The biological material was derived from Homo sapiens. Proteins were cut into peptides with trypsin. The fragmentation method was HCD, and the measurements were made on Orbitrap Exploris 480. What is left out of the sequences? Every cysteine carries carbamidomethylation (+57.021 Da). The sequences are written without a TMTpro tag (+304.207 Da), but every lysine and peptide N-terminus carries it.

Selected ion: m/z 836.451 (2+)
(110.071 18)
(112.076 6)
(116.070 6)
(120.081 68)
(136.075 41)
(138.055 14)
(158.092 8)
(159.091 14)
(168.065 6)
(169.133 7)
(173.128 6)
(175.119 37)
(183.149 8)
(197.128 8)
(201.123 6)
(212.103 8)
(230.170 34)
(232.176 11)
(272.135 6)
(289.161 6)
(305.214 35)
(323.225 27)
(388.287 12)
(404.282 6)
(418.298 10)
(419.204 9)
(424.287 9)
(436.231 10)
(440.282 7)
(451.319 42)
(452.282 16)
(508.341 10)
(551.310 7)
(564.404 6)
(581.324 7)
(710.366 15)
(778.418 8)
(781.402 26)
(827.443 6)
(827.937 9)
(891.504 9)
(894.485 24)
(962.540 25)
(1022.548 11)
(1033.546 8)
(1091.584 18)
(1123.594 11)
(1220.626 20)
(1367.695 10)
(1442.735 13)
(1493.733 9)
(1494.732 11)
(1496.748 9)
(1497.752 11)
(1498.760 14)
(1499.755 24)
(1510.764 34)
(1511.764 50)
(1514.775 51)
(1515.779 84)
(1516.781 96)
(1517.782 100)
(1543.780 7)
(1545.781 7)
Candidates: {"FEEALQTIFNR": "confident"}
Formula: C70[13C]7H119N17[15N]2O22 | Calculated mass: 1670.8953 Da | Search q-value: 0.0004 | Neutral mass: 1670.887 Da | Order not shown by the fragments: none
Peak annotations: 175.119 y1+ +R, 289.161 y2+ +N, 436.231 y3+ +F, 778.418 y6+ +QTI, 891.504 y7+ +L, 962.540 y8+ +A, 1091.584 y9+ +E, 1220.626 y10+ +E, 452.282 b1+ +F, 581.324 b2+ +E, 710.366 b3+ +E, 781.402 b4+ +A, 894.485 b5+ +L, 1022.548 b6+ +Q, 1123.594 b7+ +T, 158.092 y1-NH3+, 272.135 y2-NH3+, 419.204 y3-NH3+, 424.287 a1+, 827.443 prec-H2O++, 827.937 prec-NH3++, 120.081 imm(F), 305.214 whole tag